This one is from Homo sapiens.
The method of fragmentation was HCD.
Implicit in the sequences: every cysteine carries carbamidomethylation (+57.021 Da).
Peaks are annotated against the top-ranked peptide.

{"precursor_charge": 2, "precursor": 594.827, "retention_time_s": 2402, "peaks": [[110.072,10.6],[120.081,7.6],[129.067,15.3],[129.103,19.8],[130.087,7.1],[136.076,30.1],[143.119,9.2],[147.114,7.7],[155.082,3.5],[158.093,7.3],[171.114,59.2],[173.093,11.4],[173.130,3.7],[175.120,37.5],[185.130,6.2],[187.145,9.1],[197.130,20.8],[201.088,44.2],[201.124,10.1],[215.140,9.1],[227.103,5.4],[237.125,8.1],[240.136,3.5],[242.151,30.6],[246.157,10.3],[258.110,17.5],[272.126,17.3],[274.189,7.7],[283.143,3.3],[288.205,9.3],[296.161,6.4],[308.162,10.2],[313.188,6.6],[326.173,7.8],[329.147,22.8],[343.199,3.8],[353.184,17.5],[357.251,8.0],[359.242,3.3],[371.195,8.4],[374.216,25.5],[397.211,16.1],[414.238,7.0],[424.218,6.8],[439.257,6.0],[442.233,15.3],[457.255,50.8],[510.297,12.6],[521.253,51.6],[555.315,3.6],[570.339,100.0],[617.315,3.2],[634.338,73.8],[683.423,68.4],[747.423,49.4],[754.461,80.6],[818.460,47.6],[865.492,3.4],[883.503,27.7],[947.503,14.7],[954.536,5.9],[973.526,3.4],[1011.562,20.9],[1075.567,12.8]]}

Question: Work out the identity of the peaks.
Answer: 175.120: y1; 246.157: y2; 374.216: y3; 521.253: y4; 634.338: y5; 747.423: y6; 818.460: y7; 947.503: y8; 1075.567: y10; 171.114: b2; 242.151: b3; 371.195: b4; 442.233: b5; 555.315: b6; 158.093: y1-17; 457.255: y4-64; 570.339: y5-64; 617.315: y5-17; 683.423: y6-64; 754.461: y7-64; 883.503: y8-64; 954.536: y9-64; 1011.562: y10-64; 353.184: b4-18; 424.218: b5-18; 143.119: a2; 343.199: a4; 414.238: a5; 258.110: internal-GAE; 272.126: internal-AEA; 329.147: internal-GAEA

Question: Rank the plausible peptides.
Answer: LGAEALIM(+15.99)QAR (99%)

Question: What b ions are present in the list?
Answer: b2, b3, b4, b5 and b6.

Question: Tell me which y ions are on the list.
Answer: y1, y2, y3, y4, y5, y6, y7, y8 and y10.

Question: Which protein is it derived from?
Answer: Armadillo repeat-containing protein 6 (ARMC6, Q6NXE6), residues 455 to 465.